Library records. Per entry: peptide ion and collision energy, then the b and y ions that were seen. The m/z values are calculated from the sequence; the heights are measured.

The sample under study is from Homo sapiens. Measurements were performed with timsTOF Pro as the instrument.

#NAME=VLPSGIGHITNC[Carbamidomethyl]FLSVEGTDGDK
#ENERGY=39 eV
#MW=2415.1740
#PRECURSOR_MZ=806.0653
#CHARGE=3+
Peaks
	m/z 592.2573 I 1000 y6
	m/z 925.4229 I 994 y17++
	m/z 981.9649 I 651 y18++
	m/z 896.9122 I 585 y16++
	m/z 941.4800 I 546 b18++
	m/z 1020.4844 I 520 y10
	m/z 1167.5529 I 513 y11
	m/z 721.2999 I 500 y7
	m/z 434.1881 I 474 y4
	m/z 1053.9917 I 474 y20++
	m/z 1102.5181 I 467 y21++
	m/z 625.3215 I 454 b12++
	m/z 319.1612 I 447 y3
	m/z 820.3683 I 441 y8
	m/z 798.9138 I 382 b15++
	m/z 907.4003 I 355 y9
	m/z 1010.4756 I 309 y19++
	m/z 1542.6741 I 303 y14
	m/z 567.3501 I 270 b6
	m/z 1655.7582 I 145 y15

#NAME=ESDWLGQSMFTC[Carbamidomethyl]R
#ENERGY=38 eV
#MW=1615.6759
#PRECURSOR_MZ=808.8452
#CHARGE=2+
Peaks
	m/z 986.4183 I 1000 y8
	m/z 332.1088 I 494 b3
	m/z 631.2722 I 425 b5
	m/z 583.2657 I 399 y4
	m/z 801.3382 I 334 y6
	m/z 714.3062 I 306 y5
	m/z 436.1973 I 283 y3
	m/z 518.1882 I 278 b4
	m/z 335.1496 I 225 y2
	m/z 1099.5023 I 225 y9
	m/z 688.2937 I 211 b6
	m/z 929.3968 I 172 y7
	m/z 903.3843 I 169 b8
	m/z 816.3522 I 116 b7
	m/z 1285.5817 I 63 y10
	m/z 1400.6085 I 53 y11

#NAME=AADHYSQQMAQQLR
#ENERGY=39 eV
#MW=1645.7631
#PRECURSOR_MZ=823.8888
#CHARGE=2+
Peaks
	m/z 558.2307 I 1000 b5
	m/z 1103.4575 I 661 b10
	m/z 901.3799 I 339 b8
	m/z 1252.6102 I 322 y10
	m/z 1089.5470 I 287 y9
	m/z 746.3978 I 270 y6
	m/z 874.4564 I 209 y7
	m/z 773.3213 I 191 b7
	m/z 544.3202 I 165 y4

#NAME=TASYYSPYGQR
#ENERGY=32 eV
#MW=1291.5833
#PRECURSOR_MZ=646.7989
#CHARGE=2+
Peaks
	m/z 870.4105 I 1000 y7
	m/z 620.3151 I 724 y5
	m/z 707.3471 I 641 y6
	m/z 1033.4738 I 224 y8
	m/z 1120.5059 I 194 y9
	m/z 260.1241 I 149 b3
	m/z 523.2623 I 125 y4
	m/z 423.1874 I 118 b4
	m/z 360.1990 I 112 y3
	m/z 1191.5430 I 105 y10
	m/z 586.2507 I 92 b5
	m/z 673.2828 I 11 b6

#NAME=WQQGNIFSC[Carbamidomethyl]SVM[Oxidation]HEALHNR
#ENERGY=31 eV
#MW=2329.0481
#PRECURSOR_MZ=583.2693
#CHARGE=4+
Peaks
	m/z 876.4435 I 1000 y7
	m/z 614.2681 I 918 b5
	m/z 728.8246 I 754 y12++
	m/z 512.2431 I 615 y8++
	m/z 685.3086 I 554 y11++
	m/z 539.3049 I 482 y4
	m/z 610.3420 I 456 y5
	m/z 426.2208 I 379 y3
	m/z 289.1619 I 359 y2
	m/z 739.3846 I 287 y6
	m/z 727.3522 I 272 b6
	m/z 1209.5793 I 210 y10

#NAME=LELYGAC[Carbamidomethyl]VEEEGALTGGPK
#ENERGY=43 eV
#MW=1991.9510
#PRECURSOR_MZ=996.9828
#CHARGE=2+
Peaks
	m/z 700.3988 I 1000 y8
	m/z 958.4840 I 905 y10
	m/z 1035.4816 I 871 b9
	m/z 906.4390 I 845 b8
	m/z 1346.6256 I 828 y13
	m/z 358.2085 I 759 y4
	m/z 243.1339 I 724 b2
	m/z 1474.6842 I 724 y15
	m/z 356.2180 I 681 b3
	m/z 572.3402 I 672 y6
	m/z 643.3774 I 646 y7
	m/z 576.3028 I 638 b5
	m/z 1186.5950 I 561 y12
	m/z 647.3399 I 543 b6
	m/z 1417.6627 I 500 y14
	m/z 519.2813 I 466 b4
	m/z 1164.5242 I 448 b10
	m/z 829.4414 I 354 y9
	m/z 1087.5266 I 276 y11

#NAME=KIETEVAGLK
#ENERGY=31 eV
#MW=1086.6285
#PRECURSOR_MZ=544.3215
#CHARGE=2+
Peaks
	m/z 846.4567 I 1000 y8
	m/z 616.3665 I 757 y6
	m/z 472.2766 I 681 b4
	m/z 601.3192 I 663 b5
	m/z 941.5302 I 657 b9
	m/z 487.3239 I 633 y5
	m/z 828.4462 I 527 b8
	m/z 717.4141 I 503 y7
	m/z 388.2554 I 461 y4
	m/z 959.5408 I 337 y9

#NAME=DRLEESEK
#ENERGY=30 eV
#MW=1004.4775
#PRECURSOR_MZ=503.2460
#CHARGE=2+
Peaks
	m/z 514.2620 I 1000 b4
	m/z 730.3366 I 991 b6
	m/z 363.1874 I 965 y3
	m/z 734.3567 I 965 y6
	m/z 643.3046 I 948 b5
	m/z 859.3792 I 887 b7
	m/z 492.2300 I 600 y4
	m/z 385.2194 I 496 b3
	m/z 276.1554 I 426 y2
	m/z 621.2726 I 409 y5

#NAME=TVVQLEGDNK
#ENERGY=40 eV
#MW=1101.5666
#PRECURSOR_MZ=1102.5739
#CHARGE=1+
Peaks
	m/z 428.2504 I 1000 b4
	m/z 675.3308 I 1000 y6
	m/z 562.2467 I 818 y5
	m/z 670.3770 I 636 b6
	m/z 842.4254 I 602 b8
	m/z 803.3893 I 557 y7
	m/z 902.4578 I 489 y8
	m/z 541.3344 I 307 b5

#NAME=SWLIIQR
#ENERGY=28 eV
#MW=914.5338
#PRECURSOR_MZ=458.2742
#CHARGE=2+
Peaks
	m/z 274.1186 I 1000 b2
	m/z 529.3456 I 753 y4
	m/z 303.1775 I 683 y2
	m/z 642.4297 I 634 y5
	m/z 416.2616 I 548 y3
	m/z 828.5090 I 344 y6

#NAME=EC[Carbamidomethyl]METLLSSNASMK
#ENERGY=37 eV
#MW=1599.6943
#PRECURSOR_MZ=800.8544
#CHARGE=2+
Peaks
	m/z 877.3794 I 1000 b7
	m/z 724.3294 I 984 y7
	m/z 950.4976 I 748 y9
	m/z 651.2113 I 732 b5
	m/z 1311.6283 I 732 y12
	m/z 365.1853 I 667 y3
	m/z 421.1210 I 659 b3
	m/z 637.2974 I 610 y6
	m/z 1180.5878 I 585 y11
	m/z 290.0805 I 537 b2
	m/z 550.2654 I 447 y5
	m/z 837.4135 I 439 y8
	m/z 764.2953 I 390 b6
	m/z 550.1636 I 342 b4
	m/z 1051.5452 I 171 y10

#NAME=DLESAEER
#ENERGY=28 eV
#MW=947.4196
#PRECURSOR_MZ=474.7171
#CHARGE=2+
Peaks
	m/z 720.3159 I 1000 y6
	m/z 591.2733 I 693 y5
	m/z 433.2041 I 418 y3
	m/z 504.2412 I 275 y4
	m/z 304.1616 I 180 y2

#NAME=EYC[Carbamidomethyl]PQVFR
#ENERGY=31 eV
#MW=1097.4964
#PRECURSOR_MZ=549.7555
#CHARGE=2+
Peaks
	m/z 646.3671 I 1000 y5
	m/z 549.3143 I 396 y4
	m/z 322.1874 I 303 y2
	m/z 453.1439 I 290 b3
	m/z 806.3978 I 279 y6
	m/z 421.2558 I 268 y3

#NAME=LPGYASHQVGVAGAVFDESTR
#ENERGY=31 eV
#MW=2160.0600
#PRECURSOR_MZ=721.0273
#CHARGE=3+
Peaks
	m/z 619.3198 I 1000 b13++
	m/z 975.9689 I 739 y19++
	m/z 555.2905 I 671 b11++
	m/z 590.8091 I 671 b12++
	m/z 1208.5906 I 658 y12
	m/z 505.7563 I 590 b10++
	m/z 427.7114 I 584 b8++
	m/z 854.4155 I 522 b8
	m/z 1308.6696 I 509 b14
	m/z 654.8384 I 435 b14++
	m/z 981.4636 I 385 y9
	m/z 754.3366 I 379 y6
	m/z 853.4050 I 298 y7
	m/z 1151.5691 I 292 y11
	m/z 1010.5054 I 242 b10
	m/z 924.4421 I 124 y8